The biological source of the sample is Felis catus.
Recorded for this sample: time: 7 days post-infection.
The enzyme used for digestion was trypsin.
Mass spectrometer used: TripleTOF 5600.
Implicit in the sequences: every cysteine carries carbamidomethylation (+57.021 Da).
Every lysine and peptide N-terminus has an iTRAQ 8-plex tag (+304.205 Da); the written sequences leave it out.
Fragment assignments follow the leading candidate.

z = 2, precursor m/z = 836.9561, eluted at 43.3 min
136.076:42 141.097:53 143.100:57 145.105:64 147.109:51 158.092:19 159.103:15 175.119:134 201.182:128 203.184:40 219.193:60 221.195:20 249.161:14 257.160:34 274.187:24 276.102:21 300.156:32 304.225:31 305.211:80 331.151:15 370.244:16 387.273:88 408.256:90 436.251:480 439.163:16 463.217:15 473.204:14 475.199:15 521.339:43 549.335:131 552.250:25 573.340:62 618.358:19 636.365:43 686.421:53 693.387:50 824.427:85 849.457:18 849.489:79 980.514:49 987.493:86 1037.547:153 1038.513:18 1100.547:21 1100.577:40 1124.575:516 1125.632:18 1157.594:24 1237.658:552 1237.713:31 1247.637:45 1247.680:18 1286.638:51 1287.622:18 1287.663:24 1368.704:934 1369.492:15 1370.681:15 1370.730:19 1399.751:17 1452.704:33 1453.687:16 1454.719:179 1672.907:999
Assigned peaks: prec = 1672.91, y(11) = 1237.66, y(10) = 1124.58, b(1) = 436.25, y(9) = 1037.55, y(1) = 175.12, b(2) = 549.34, a(1) = 408.26, y(3) = 387.27, b(6) = 987.49, b(5) = 824.43, intact tag = 305.21, y(7) = 849.49, y(5) = 573.34, y(6) = 686.42, b(9) = 1286.64, b(4) = 693.39, y(8) = 980.51, a(2) = 521.34, b(3) = 636.37, imm. Y = 136.08, b(7) = 1100.58, y(2)-NH3 = 257.16, int LGE = 300.16, b(8) = 1157.59, y(2) = 274.19, int SGM = 276.10, y(1)-NH3 = 158.09, b(3)-H2O = 618.36, b(10) = 1399.75, int SGMY = 439.16, y(3)-NH3 = 370.24, int YLGE = 463.22
Top hit: MISGMYLGEIVR [very high, 99%]
Elemental formula: C67[13C]7H125N18[15N]O20S2; Share of listed intensity explained: 67%; Bonds covered: 11 of 11; Precursor neutral mass: 1671.898 Da; Stretches of unproven order: none